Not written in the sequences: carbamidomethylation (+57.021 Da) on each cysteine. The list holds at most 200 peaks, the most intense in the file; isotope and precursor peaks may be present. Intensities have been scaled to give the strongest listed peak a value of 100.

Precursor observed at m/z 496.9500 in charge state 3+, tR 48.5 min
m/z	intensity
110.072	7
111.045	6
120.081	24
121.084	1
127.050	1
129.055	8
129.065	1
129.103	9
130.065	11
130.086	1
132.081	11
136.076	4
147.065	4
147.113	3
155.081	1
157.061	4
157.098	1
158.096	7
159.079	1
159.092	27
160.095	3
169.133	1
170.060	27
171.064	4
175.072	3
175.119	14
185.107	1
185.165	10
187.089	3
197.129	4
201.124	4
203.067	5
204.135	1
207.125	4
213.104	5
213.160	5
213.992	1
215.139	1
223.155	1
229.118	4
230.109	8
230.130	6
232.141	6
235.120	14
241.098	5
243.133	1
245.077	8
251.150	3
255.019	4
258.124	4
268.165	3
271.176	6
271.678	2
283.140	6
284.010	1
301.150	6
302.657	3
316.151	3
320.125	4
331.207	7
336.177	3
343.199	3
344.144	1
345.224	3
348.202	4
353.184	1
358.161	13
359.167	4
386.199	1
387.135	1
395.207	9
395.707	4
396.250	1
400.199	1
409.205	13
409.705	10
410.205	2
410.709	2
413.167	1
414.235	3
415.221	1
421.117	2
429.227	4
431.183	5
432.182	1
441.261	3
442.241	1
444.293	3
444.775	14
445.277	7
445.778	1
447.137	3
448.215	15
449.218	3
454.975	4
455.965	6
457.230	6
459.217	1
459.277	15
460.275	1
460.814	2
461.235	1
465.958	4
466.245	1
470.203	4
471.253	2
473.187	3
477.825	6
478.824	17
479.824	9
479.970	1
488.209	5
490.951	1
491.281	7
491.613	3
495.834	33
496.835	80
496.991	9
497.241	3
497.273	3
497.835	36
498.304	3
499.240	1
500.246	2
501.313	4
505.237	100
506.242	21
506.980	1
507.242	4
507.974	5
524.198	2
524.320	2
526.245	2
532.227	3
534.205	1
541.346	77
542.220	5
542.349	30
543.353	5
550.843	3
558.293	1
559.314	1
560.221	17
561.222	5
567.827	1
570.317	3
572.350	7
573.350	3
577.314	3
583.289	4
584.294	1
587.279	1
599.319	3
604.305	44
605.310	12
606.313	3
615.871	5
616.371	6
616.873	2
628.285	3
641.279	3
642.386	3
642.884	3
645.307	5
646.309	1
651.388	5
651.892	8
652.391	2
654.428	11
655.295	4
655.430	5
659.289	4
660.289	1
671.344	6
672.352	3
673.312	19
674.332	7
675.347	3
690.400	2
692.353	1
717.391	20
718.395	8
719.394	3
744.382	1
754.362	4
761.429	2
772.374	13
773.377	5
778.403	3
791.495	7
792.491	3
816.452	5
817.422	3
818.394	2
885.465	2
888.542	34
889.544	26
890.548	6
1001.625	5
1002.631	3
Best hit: WATQ[+0.9840]LPHIPVAVR
Confidence: about even
Other contenders: WATQLPHIPVAVR selected as M+1 [about even]
The 1 Da shift has two readings: isotope or deamidation.
Protein match: Protein PTHB1 (BBS9, Q3SYG4); Position in protein: 322-334; Protein's organism: Homo sapiens
Marked peaks under the best match: 175.119 y1 | 345.224 y3 | 444.293 y4 | 541.346 y5 | 271.176 y5^2+ | 654.428 y6 | 791.495 y7 | 396.250 y7^2+ | 888.542 y8 | 444.775 y8^2+ | 1001.625 y9 | 501.313 y9^2+ | 258.124 b2 | 488.209 b4 | 524.320 y5-NH3 | 470.203 b4-H2O | 583.289 b5-H2O | 409.205 b7-H2O^2+ | 599.319 b11-H2O^2+ | 230.130 a2 | 490.951 parent-H2O^3+ | 268.165 int PVA | 348.202 int LPH | 415.221 int ATQ[+0.9840]L | 110.072 immonium H | 159.092 immonium W | 160.095 immonium W isotope | 271.678 y5^2+ isotope | 409.705 b7-H2O^2+ isotope | 410.205 b7-H2O^2+ 2nd isotope | 445.277 y8^2+ isotope | 445.778 y8^2+ 2nd isotope | 542.349 y5 isotope | 543.353 y5 2nd isotope | 584.294 b5-H2O isotope | 655.430 y6 isotope | 792.491 y7 isotope | 889.544 y8 isotope | 890.548 y8 2nd isotope | 1002.631 y9 isotope

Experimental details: The sample originates from Homo sapiens. Enzyme used for proteolysis: trypsin. The experiment used HCD for fragmentation.